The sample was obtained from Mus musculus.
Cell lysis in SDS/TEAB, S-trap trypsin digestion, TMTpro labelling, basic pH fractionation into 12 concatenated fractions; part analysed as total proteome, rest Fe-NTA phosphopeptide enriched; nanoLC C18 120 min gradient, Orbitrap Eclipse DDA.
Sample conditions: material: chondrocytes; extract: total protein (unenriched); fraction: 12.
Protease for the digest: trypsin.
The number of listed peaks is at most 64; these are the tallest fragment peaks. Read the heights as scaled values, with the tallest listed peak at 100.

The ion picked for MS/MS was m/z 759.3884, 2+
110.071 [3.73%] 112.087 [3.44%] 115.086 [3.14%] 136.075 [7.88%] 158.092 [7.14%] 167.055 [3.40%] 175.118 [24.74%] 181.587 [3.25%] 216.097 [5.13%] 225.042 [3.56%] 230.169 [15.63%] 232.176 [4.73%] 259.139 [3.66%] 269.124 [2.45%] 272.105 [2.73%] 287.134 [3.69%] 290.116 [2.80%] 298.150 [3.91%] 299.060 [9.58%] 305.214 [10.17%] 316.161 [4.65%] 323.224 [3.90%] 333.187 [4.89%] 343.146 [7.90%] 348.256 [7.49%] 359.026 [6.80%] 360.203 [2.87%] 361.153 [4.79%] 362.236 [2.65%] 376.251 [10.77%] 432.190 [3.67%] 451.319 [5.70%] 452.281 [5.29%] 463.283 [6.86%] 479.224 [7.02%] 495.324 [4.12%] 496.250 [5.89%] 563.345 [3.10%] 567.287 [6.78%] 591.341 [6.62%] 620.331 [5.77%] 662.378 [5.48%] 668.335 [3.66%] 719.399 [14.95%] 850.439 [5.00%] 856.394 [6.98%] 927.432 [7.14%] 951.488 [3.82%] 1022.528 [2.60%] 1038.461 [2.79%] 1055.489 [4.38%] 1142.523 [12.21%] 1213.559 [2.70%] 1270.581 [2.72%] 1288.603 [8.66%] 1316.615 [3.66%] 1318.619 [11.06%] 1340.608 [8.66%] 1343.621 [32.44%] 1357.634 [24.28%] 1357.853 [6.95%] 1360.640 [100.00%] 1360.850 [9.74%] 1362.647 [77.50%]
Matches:
1. [TMTpro]-ASQAGMTAYGTR: 0.99
Formula: C57[13C]7H105N17[15N]2O21S
Matched intensity: 34%
Bond coverage: 10 of 11
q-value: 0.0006
Source protein: Calponin-3 (Cnn3, Q9DAW9)
Protein's organism: Mus musculus
Peptide ends: one end was not made by the enzyme
Residues the ladder does not order: G10-T11
Fragment annotation:
110.071 [3.73%] [n/a] 112.087 [3.44%] [R-NH3 immonium] 115.086 [3.14%] [n/a] 136.075 [7.88%] [Y immonium] 158.092 [7.14%] [y1-NH3] 167.055 [3.40%] [n/a] 175.118 [24.74%] [y1] 181.587 [3.25%] [n/a] 216.097 [5.13%] [n/a] 225.042 [3.56%] [n/a] 230.169 [15.63%] [n/a] 232.176 [4.73%] [n/a] 259.139 [3.66%] [y2-NH3] 269.124 [2.45%] [internal-SQA-H2O] 272.105 [2.73%] [internal-GMT-H2O] 287.134 [3.69%] [internal-SQA] 290.116 [2.80%] [internal-GMT] 298.150 [3.91%] [n/a] 299.060 [9.58%] [n/a] 305.214 [10.17%] [intact tag] 316.161 [4.65%] [y3-NH3] 323.224 [3.90%] [n/a] 333.187 [4.89%] [y3] 343.146 [7.90%] [n/a] 348.256 [7.49%] [a1] 359.026 [6.80%] [n/a] 360.203 [2.87%] [n/a] 361.153 [4.79%] [internal-AGMT] 362.236 [2.65%] [n/a] 376.251 [10.77%] [b1] 432.190 [3.67%] [n/a] 451.319 [5.70%] [n/a] 452.281 [5.29%] [n/a] 463.283 [6.86%] [b2] 479.224 [7.02%] [y4-NH3] 495.324 [4.12%] [n/a] 496.250 [5.89%] [y4] 563.345 [3.10%] [a3] 567.287 [6.78%] [y5] 591.341 [6.62%] [b3] 620.331 [5.77%] [n/a] 662.378 [5.48%] [b4] 668.335 [3.66%] [y6] 719.399 [14.95%] [b5] 850.439 [5.00%] [b6] 856.394 [6.98%] [y8] 927.432 [7.14%] [y9] 951.488 [3.82%] [b7] 1022.528 [2.60%] [b8] 1038.461 [2.79%] [y10-NH3] 1055.489 [4.38%] [y10] 1142.523 [12.21%] [y11] 1213.559 [2.70%] [n/a] 1270.581 [2.72%] [n/a] 1288.603 [8.66%] [n/a] 1316.615 [3.66%] [n/a] 1318.619 [11.06%] [n/a] 1340.608 [8.66%] [n/a] 1343.621 [32.44%] [n/a] 1357.634 [24.28%] [n/a] 1357.853 [6.95%] [n/a] 1360.640 [100.00%] [n/a] 1360.850 [9.74%] [n/a] 1362.647 [77.50%] [n/a]